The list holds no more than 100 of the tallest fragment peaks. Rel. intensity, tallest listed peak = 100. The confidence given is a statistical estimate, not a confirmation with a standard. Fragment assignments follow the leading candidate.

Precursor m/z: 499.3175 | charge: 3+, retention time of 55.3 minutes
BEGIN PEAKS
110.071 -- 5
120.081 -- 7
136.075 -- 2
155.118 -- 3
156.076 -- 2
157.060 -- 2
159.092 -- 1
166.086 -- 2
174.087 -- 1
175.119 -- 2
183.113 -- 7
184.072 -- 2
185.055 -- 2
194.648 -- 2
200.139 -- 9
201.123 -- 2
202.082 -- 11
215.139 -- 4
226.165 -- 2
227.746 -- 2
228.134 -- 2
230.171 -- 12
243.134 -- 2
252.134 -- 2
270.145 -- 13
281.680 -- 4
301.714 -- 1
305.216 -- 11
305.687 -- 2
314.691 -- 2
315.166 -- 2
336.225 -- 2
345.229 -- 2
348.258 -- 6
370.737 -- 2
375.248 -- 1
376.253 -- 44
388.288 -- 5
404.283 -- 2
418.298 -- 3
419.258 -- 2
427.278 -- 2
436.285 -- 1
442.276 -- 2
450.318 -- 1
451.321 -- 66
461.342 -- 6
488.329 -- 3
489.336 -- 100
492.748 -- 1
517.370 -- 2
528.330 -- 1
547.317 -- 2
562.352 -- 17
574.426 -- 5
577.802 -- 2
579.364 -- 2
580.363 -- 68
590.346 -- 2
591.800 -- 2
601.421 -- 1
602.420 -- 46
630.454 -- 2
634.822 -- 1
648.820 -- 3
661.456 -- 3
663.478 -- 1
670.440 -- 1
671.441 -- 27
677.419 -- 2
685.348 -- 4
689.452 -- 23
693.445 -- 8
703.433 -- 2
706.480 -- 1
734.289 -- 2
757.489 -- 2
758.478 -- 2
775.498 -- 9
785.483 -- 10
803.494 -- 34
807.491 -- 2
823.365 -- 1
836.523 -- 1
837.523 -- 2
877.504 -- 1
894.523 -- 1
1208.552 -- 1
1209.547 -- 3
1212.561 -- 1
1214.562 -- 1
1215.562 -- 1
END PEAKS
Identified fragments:
m/z 451.321: y1
m/z 226.165: y1^2+
m/z 580.363: y2
m/z 693.445: y3
m/z 807.491: y4
m/z 894.523: y5
m/z 376.253: b1
m/z 489.336: b2
m/z 602.420: b3
m/z 689.452: b4
m/z 803.494: b5
m/z 562.352: y2-H2O
m/z 281.680: y2-H2O^2+
m/z 877.504: y5-NH3
m/z 671.441: b4-H2O
m/z 785.483: b5-H2O
m/z 348.258: a1
m/z 461.342: a2
m/z 574.426: a3
m/z 661.456: a4
m/z 775.498: a5
m/z 174.087: internal-SN-CO
m/z 183.113: internal-LS-H2O
m/z 184.072: internal-SN-H2O
m/z 200.139: internal-NI-CO
m/z 201.123: internal-LS
m/z 202.082: internal-SN
m/z 215.139: internal-IE-CO
m/z 228.134: internal-NI
m/z 243.134: internal-IE
m/z 315.166: internal-LSN
m/z 305.216: cleaved tag
Match: (+304.21)-ALLSNIEK(+304.21)
Probability correct: 99%
Competing matches: n/a
PTMs: a TMTpro tag on the N-terminus and a TMTpro tag on K8
Formula: C55[13C]14H120N12[15N]4O19
Calculated monoisotopic mass: 1494.9267 Da
Intensity explained: 80%
From protein: Phosphoribosyltransferase domain-containing protein 1 (PRTFDC1, Q9NRG1)
Measured neutral mass: 1494.931 Da
Stretches of unproven order: none

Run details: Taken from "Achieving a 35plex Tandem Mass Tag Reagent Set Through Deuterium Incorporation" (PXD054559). The sample was sourced from Homo sapiens. Experimental condition: material: cells. Protein digestion was performed with trypsin. Ion dissociation was performed by HCD.